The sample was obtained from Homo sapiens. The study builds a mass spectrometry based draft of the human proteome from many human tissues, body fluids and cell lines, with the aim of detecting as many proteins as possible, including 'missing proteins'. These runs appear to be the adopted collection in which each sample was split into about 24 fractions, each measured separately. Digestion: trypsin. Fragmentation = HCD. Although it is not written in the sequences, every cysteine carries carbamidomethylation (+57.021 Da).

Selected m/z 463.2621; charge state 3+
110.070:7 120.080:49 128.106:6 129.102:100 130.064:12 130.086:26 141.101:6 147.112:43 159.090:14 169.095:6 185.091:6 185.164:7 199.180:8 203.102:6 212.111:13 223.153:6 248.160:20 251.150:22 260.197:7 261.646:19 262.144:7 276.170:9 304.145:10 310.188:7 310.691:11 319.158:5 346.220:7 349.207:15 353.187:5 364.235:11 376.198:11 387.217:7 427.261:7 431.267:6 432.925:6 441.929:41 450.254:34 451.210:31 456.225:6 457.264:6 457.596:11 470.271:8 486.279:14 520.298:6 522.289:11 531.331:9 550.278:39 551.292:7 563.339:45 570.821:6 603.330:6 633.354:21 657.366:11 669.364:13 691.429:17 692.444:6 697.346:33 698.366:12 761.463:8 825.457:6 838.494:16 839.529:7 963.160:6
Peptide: RM(+15.99)FVFKITTTK
How sure: 99%
Close rivals: none
Elemental formula: C64H106N16O16S; Calculated monoisotopic mass: 1386.7693 Da; Intensity explained: 60%; Protein's organism: Homo sapiens; Observed mass: 1386.764 Da; Order taken from the database: R1-M2
Fragment ions:
y1-H2O 129.102
imm F 120.080
y5 563.339
y1 147.112
prec-CH4SO(3+) 441.929
b4 550.278
y4 450.254
b5 697.346
b3 451.210
y1-NH3 130.086
y2 248.160
y6 691.429
y7 838.494
y3 349.207
b4-CH4SO 486.279
b2 304.145
internal FK 276.170
y6(2+) 346.220
internal TT 203.102
internal TT-H2O 185.091